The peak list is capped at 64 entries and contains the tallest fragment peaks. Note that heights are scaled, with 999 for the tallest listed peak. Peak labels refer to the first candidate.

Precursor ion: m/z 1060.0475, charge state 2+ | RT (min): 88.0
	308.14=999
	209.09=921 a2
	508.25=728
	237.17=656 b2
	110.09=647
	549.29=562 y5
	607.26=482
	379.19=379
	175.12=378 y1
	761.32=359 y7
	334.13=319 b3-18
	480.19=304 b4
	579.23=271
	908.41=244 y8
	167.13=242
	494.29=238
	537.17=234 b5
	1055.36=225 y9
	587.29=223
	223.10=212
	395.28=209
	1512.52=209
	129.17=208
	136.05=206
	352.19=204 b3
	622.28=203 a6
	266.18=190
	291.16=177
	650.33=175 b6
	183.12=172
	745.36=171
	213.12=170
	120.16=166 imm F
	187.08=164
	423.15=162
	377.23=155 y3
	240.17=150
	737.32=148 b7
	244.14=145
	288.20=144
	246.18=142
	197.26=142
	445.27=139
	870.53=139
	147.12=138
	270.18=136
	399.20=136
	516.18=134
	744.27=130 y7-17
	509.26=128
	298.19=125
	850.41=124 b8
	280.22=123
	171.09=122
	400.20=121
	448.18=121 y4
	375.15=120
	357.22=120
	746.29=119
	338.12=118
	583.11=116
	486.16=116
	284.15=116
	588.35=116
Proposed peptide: HVDQGLSLTLFFPDTATTR (confidence 0.99)
Formula: C95H147N25O30
Precursor mass error: +2.8 ppm
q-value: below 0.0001
Observed mass: 2118.080 Da
Order taken from the database: H1-V2, T9-L10, P13-D14

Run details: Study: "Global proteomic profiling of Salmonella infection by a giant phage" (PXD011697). Organism of origin: Salmonella phage SPN3US. Peptides were generated by digestion with trypsin. Measurements were performed with Orbitrap Fusion Lumos as the instrument. Expect fragment mass errors of up to 0.5 m/z.